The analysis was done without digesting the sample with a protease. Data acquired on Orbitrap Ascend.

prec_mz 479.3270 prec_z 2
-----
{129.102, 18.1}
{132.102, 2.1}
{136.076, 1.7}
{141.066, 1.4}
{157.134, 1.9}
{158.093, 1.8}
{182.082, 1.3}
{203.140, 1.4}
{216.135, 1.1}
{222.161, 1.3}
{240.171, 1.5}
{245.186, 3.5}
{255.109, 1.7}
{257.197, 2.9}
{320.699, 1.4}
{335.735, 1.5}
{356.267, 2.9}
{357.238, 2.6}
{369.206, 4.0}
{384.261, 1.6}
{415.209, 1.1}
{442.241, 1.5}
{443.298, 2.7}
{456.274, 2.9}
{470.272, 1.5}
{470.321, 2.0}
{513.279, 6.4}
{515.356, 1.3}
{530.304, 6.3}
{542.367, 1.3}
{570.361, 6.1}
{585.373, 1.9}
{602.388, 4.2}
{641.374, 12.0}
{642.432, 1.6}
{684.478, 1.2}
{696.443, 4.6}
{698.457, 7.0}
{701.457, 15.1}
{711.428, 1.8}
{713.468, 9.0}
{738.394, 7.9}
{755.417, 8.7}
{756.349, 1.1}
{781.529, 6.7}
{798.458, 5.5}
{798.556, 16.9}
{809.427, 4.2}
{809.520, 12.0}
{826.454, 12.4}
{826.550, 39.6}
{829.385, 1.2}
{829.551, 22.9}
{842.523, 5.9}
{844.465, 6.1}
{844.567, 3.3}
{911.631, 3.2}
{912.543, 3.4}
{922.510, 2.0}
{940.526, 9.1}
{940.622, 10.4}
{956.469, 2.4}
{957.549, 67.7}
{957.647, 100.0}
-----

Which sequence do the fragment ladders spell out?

The 2+ precursor ion, m/z 479.3270, has neutral mass 956.639 Da.

y ladder (C-terminus first), start = water + proton (19.018):
y1 132.102: +113.084 = L/I
y2 245.186: +113.084 = L/I
y? 515.356: +270.170 = a gap that this step does not resolve
y? 602.388: +87.032 = S
y? 701.457: +99.069 = V
y? 829.551: +128.094 = K
Whole peptide (MH+) minus the last y ion: 128.10 = K

Starting from a proton (1.007), the b series reads from the N-terminus:
b2 257.197: +256.190 = a gap consistent with K + K
b3 356.267: +99.070 = V
b4 443.298: +87.031 = S
b6 642.432: +199.134 = a gap (could be A + K, in either order)
b7 713.468: +71.036 = A
b8 826.550: +113.082 = L/I
Remainder from the last b ion to MH+ minus water: 113.09 = L/I

Result: KKVS[199.134]ALL, incomplete where a mass is shown. Leu and Ile weigh the same, so both are written L.

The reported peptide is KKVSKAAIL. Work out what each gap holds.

KA weighs 199.132, for the gap of 199.134.
Whole peptide: calculated 956.638 Da, measured 956.639.

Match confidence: 99%
Identified fragments: prec (957.647); b8 (826.550); y8 (829.551); a8 (798.556); y7 (701.457); b8-NH3 (809.520); b7 (713.468); b7-NH3 (696.443); y6 (602.388); y2 (245.186); b2 (257.197); b3 (356.267); b4 (443.298); b7++ (357.238); y1 (132.102); prec-H2O++ (470.321); int KAAI (384.261); b6 (642.432); b2-NH3 (240.171); y5 (515.356)
Probably mixed in: DRVAAKNAL, 2+, precursor 479.28. Ions: y2 (203.140); b4 (442.241); b5 (513.279); b6 (641.374); b7 (755.417); b8 (826.454); y8 (842.523)